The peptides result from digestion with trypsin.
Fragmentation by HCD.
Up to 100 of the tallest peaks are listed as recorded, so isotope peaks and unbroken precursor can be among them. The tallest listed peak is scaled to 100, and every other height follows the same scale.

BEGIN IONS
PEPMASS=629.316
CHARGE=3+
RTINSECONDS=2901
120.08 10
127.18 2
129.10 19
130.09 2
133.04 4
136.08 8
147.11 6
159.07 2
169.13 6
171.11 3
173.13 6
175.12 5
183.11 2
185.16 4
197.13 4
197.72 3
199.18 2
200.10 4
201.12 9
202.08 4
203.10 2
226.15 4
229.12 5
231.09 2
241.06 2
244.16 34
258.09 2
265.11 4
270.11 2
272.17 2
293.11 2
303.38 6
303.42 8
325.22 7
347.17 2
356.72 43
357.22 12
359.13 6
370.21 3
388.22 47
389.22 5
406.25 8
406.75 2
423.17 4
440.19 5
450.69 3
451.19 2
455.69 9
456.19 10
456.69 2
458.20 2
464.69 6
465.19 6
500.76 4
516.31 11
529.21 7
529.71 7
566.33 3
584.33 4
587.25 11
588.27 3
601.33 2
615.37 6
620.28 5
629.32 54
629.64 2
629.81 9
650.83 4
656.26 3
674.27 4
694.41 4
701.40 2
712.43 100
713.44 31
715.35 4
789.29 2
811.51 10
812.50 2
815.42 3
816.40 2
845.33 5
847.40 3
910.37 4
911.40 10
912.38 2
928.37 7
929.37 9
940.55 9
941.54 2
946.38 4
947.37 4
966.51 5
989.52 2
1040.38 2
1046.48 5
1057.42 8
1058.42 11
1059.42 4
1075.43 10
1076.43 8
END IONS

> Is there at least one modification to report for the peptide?
Yes, the peptide bears carbamidomethylation on C1.

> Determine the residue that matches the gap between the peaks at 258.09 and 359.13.
Gap 101.04: threonine (T), residue mass 101.05.

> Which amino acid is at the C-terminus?
Lysine, written K.

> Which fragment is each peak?
y7 at 712.43 | y4 at 388.22 | y7++ at 356.72 | y7 isotope at 713.44 | y1-H2O at 129.10 | y7++ isotope at 357.22 | y5 at 516.31 | b5 at 587.25 | b10-NH3 at 1058.42 | b10 at 1075.43 | y8 at 811.51 | int(TV) at 201.12 | b9-NH3 at 929.37 | y9 at 940.55 | y8++ at 406.25 | b10-H2O at 1057.42 | b9-H2O at 928.37 | int(PVK) at 325.22 | int(TV-CO) at 173.13 | y1 at 147.11 | y6 at 615.37 | b3 at 359.13 | int(VP-CO) at 169.13 | int(VE) at 229.12 | b8 at 845.33 | b4-H2O at 440.19 | int(KP) at 226.15 | int(VP) at 197.13 | b9 at 946.38 | int(SN) at 202.08 | y7-H2O at 694.41 | a1 at 133.04 | b10-NH3 isotope at 1059.42 | b6 at 674.27 | b6-H2O at 656.26 | int(PVKPGS) at 566.33 | y4-H2O at 370.21 | b4 at 458.20 | int(GT) at 159.07 | int(TV-H2O) at 183.11 | y1-NH3 at 130.09 | int(TE-CO) at 203.10 | b2 at 258.09 | int(TE) at 231.09

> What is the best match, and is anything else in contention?
C(cam)PTVESNGTEVPVKPGSK [0.99]

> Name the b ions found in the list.
b2, b3, b4, b5, b6, b8, b9 and b10.

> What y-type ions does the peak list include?
y1, y4, y5, y6, y7, y8 and y9.

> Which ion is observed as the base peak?
m/z 712.43, ion y7, the last 7 residues (PVKPGSK), charge 1+.

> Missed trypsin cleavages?
No site was missed.